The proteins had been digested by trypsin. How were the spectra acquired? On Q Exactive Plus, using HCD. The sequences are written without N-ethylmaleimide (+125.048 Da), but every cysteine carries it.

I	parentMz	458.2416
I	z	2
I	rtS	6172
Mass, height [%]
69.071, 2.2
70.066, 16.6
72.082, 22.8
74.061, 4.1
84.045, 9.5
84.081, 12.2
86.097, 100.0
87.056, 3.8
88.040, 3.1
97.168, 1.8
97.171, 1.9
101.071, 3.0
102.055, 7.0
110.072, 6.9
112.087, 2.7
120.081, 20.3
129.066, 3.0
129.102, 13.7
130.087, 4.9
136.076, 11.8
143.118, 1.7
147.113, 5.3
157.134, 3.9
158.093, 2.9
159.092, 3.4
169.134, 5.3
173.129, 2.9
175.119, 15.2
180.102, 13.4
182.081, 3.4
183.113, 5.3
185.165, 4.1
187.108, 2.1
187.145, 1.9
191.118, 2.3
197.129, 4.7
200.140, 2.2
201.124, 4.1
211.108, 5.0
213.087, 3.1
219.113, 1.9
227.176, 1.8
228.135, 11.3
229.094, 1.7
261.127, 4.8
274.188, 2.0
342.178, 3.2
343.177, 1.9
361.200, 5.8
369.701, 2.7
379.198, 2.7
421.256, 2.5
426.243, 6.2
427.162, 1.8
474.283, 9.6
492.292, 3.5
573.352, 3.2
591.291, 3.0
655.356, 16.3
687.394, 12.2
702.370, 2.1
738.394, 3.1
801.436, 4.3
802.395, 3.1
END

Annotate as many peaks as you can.
y1 at 175.119, y2 at 274.188, y3 at 421.256, y4 at 492.292, y5 at 655.356, y6 at 802.395, b2 at 261.127, y1-NH3 at 158.093, y4-H2O at 474.283, y6-CH4SO at 738.394, b2-CH4SO at 197.129, p-CH4SO++ at 426.243, internal-AF-CO at 191.118, internal-AF at 219.113, V immonium at 72.082, L/I immonium at 86.097, R-NH3 immonium at 112.087, F immonium at 120.081, Y immonium at 136.076

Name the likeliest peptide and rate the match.
IM(+15.99)YAFVR (very strong, 99%)

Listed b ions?
b2.

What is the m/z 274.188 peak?
m/z 274.188 is identified as y2, representing the last 2 residues (VR), charge 1+.

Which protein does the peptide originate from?
Drebrin-like protein (Abp1, Q9VU84), residues 62 to 68.